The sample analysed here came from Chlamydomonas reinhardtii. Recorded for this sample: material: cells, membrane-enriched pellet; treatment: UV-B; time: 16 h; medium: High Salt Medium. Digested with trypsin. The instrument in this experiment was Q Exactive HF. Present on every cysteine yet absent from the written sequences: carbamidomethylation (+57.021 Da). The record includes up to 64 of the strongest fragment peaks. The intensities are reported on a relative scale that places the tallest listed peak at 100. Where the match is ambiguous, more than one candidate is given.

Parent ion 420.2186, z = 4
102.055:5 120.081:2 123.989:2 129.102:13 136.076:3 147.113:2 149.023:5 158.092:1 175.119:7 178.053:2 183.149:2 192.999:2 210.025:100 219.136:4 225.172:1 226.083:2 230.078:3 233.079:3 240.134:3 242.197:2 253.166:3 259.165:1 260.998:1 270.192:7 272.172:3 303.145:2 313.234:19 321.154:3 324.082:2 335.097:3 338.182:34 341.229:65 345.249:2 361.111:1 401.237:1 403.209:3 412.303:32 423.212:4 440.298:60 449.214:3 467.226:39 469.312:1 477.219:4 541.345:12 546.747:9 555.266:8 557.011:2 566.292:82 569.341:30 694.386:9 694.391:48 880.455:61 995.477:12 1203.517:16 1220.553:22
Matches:
* RIAVENDGEKVEYR 0.99
Mods: none; Chemical formula: C71H116N22O25; Calculated monoisotopic mass: 1676.8482 Da; Precursor mass error: -1.7 ppm; Bonds covered: 11 of 13; Protein: rRNA 2'-O-methyltransferase fibrillarin (CHLRE_02g077300v5, A8IA86)
Ion assignments: 175.12 y1+ | 338.18 y2+ | 467.23 y3+ | 566.29 y4+ | 694.39 y5+ | 880.46 y7+ | 995.48 y8+ | 555.27 y9++ | 270.19 b2+ | 341.23 b3+ | 440.30 b4+ | 569.34 b5+ | 158.09 y1-NH3+ | 321.15 y2-NH3+ | 449.21 y3-H2O+ | 403.21 y6-H2O++ | 546.75 y9-NH3++ | 1220.55 y10-H2O+ | 253.17 b2-NH3+ | 242.20 a2+ | 313.23 a3+ | 412.30 a4+ | 541.35 a5+ | 230.08 int. ND | 102.06 E immonium | 136.08 Y immonium